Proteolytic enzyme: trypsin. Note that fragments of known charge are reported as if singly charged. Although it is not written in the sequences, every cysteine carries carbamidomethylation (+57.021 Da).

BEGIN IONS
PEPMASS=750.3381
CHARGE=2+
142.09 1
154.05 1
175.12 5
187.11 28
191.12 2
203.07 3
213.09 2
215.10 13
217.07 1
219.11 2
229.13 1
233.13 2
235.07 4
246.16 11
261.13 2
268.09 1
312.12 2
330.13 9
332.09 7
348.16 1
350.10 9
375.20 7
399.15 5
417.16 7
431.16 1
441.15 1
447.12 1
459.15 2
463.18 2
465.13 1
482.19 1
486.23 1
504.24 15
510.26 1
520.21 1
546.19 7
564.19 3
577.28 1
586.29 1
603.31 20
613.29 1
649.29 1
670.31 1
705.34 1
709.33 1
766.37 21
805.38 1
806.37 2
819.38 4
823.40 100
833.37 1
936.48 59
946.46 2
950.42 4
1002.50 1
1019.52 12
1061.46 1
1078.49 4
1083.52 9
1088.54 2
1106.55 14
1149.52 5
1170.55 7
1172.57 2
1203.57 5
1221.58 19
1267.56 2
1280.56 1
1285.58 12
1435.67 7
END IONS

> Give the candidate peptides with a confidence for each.
DVDSM[Oxidation]LGYVEEAR
Probability correct: 99%
Other possibilities: none

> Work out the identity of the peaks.
175.12 = y1, 187.11 = a2, 203.07 = internal DS, 215.10 = b2, 217.07 = internal SM[Oxidation]-H2O, 229.13 = y2-NH3, 233.13 = internal M[Oxidation]L-CO, 235.07 = internal SM[Oxidation], 246.16 = y2, 261.13 = internal M[Oxidation]L, 312.12 = b3-H2O, 330.13 = b3, 332.09 = internal DSM[Oxidation]-H2O, 348.16 = internal SM[Oxidation]L, 350.10 = internal DSM[Oxidation], 375.20 = y3, 399.15 = b4-H2O, 417.16 = b4, 463.18 = internal DSM[Oxidation]L, 486.23 = y4-H2O, 504.24 = y4, 546.19 = b5-H2O, 564.19 = b5, 603.31 = y5, 613.29 = b6-CH4SO, 670.31 = b7-CH4SO, 766.37 = y6, 805.38 = y7-H2O, 806.37 = y7-NH3, 823.40 = y7, 833.37 = b8-CH4SO, 936.48 = y8, 1019.52 = y9-CH4SO, 1083.52 = y9, 1106.55 = y10-CH4SO, 1170.55 = y10, 1221.58 = y11-CH4SO, 1267.56 = y11-H2O, 1285.58 = y11

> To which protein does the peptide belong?
Thioredoxin-related transmembrane protein 1-like (LOC113507588, A0A7E5WZB6, Trichoplusia ni), residues 121 to 133; number of other genes with the same peptide: 1.

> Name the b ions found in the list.
b2, b3, b4 and b5.